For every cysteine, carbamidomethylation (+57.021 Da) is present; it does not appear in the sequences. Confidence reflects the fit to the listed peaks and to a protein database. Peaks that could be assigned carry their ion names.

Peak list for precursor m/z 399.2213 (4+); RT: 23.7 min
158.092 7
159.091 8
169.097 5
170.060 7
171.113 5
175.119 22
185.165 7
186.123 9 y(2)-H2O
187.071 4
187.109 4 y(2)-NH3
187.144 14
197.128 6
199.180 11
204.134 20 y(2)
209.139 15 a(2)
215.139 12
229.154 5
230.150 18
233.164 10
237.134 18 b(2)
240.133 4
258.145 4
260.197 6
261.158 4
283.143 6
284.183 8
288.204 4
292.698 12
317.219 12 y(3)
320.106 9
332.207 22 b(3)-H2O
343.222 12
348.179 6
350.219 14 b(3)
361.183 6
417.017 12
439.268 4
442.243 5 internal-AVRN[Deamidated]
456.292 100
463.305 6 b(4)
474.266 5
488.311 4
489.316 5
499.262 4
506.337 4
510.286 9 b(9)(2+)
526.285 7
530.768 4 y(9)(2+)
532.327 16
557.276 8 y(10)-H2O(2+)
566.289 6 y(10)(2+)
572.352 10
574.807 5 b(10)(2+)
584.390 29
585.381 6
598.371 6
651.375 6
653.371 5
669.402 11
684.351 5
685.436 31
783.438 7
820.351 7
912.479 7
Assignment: HVLLAVRN[Deamidated]DEELGK (prob. 0.95)
Modifications: deamidation on N8
Molecular formula: C69H116N20O23
Error: +2.4 ppm
Explained intensity: 24%
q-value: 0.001
Observed mass: 1592.856 Da
Stretches of unproven order: H1-V2, V6-D9, G13-K14

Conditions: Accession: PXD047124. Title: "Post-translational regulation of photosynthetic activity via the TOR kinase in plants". The sample is from Nicotiana benthamiana. Sample conditions: material: leaf. Digested with trypsin. Instrument: Q Exactive, HCD.